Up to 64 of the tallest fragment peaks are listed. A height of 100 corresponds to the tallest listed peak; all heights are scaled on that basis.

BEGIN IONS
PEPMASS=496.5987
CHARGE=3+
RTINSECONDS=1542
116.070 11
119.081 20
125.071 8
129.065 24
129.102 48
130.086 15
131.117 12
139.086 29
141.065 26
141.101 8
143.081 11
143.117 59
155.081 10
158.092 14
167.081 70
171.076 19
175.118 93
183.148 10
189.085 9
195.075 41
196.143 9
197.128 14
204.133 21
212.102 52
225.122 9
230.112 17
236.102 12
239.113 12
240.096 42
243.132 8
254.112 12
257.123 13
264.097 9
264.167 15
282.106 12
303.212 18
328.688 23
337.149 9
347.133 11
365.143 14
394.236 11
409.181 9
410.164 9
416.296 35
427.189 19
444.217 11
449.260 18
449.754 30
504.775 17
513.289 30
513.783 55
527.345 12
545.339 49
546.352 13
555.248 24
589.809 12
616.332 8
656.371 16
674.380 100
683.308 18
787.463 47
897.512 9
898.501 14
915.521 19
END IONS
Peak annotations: y(1) +R 175.118, y(2) +K 303.212, y(3) +L 416.296, y(4) +E 545.339, y(5) +E 674.380, y(6) +I 787.463, y(6) 2+ 394.236, y(7) +Q 915.521, y(10) 2+ +STQ 616.332, b(2) +[+57.0215]-QA 257.123, y(4)-H2O 2+ 264.167, y(5)-H2O 656.371, y(5)-H2O 2+ 328.688, y(7)-H2O 897.512, y(7)-NH3 898.501, y(7)-H2O 2+ 449.260, y(7)-NH3 2+ 449.754, y(8)-H2O 2+ 513.289, y(8)-NH3 2+ 513.783, b(2)-H2O 239.113, b(2)-NH3 240.096, b(4)-H2O 427.189, b(5)-H2O 555.248, b(6)-H2O 683.308, a(1) 158.092, ST-H2O internal 171.076, ST internal 189.085, TQ-H2O internal 212.102, IE-H2O internal 225.122, TQ internal 230.112, IE internal 243.132
Match: [+57.0215]-QASTQQIEELKR (fair, 70%)
Neutral mass: 1486.774 Da

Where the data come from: The sample: genotype: wild type. Proteins were subjected to digestion with trypsin. Fragment ions were generated by HCD.